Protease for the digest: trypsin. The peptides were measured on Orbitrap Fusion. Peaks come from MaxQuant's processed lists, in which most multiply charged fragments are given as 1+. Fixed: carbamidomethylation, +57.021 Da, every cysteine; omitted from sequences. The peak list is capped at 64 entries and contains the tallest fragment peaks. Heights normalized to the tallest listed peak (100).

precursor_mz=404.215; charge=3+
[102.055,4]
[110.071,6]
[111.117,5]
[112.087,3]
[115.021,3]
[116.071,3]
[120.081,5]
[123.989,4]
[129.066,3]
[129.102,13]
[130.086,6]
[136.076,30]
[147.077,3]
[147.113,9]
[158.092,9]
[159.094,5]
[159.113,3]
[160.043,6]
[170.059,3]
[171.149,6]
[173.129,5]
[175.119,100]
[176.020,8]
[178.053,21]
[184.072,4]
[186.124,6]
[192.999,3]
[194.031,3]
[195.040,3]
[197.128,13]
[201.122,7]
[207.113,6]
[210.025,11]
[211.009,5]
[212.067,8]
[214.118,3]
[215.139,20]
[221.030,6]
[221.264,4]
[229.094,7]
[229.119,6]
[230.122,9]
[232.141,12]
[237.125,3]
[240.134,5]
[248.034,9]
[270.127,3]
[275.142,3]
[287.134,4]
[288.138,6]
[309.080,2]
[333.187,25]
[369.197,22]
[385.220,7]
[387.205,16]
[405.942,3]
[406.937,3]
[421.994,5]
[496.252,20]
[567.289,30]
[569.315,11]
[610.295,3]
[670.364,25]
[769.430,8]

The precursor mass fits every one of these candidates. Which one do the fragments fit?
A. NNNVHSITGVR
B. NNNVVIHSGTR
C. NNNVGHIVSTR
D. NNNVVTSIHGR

D, NNNVVTSIHGR.

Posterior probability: 0.99
Fragment annotation:
175.119  y1
232.141  y2
369.197  y3
569.315  y5
670.364  y6
769.430  y7
385.220  y7^2
229.094  b2
158.092  y1-NH3
212.067  b2-NH3
110.071  Imm-H
112.087  Imm-R-NH3